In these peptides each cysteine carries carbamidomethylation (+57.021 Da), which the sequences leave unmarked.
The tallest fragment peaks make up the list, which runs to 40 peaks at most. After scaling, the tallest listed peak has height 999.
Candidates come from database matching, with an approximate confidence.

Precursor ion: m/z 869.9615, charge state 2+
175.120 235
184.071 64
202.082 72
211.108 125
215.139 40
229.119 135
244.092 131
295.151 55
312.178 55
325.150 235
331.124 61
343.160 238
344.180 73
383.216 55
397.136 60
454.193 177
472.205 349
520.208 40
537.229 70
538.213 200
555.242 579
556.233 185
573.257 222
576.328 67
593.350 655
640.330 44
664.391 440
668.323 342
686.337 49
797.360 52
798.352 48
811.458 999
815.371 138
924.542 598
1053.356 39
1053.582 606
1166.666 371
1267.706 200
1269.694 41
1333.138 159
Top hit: [Formyl]-ISNETLEIFAPLAHR (more likely than not, 65%) / IS[Formyl]NETLEIFAPLAHR (less likely, 25%)
The fragments leave the site open.
Source protein: GTP pyrophosphokinase (relA, O54408); Species: Bacillus subtilis; Measured neutral mass: 1737.908 Da
Ion assignments for the leading candidate: 175.120 (y1), 312.178 (y2), 383.216 (y3), 593.350 (y5), 664.391 (y6), 811.458 (y7), 924.542 (y8), 1053.582 (y9), 1166.666 (y10), 1267.706 (y11), 229.119 (b2), 343.160 (b3), 472.205 (b4), 573.257 (b5), 686.337 (b6), 815.371 (b7), 295.151 (y2-NH3), 576.328 (y5-NH3), 211.108 (b2-H2O), 325.150 (b3-H2O), 454.193 (b4-H2O), 555.242 (b5-H2O), 556.233 (b5-NH3), 668.323 (b6-H2O), 797.360 (b7-H2O), 798.352 (b7-NH3), 184.071 (int SN-H2O), 202.082 (int SN), 215.139 (int TL), 244.092 (int NE), 331.124 (int SNE), 344.180 (int ETL)

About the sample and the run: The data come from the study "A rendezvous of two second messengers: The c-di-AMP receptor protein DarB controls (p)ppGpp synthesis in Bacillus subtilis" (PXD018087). Sample source (organism): Bacillus subtilis subsp. subtilis str. 168. The sample: strain: 168; material: affinity pull-down eluate; extract: SDS-PAGE gel band, in-gel trypsin digest. Proteins were subjected to digestion with trypsin. Fragmented by HCD.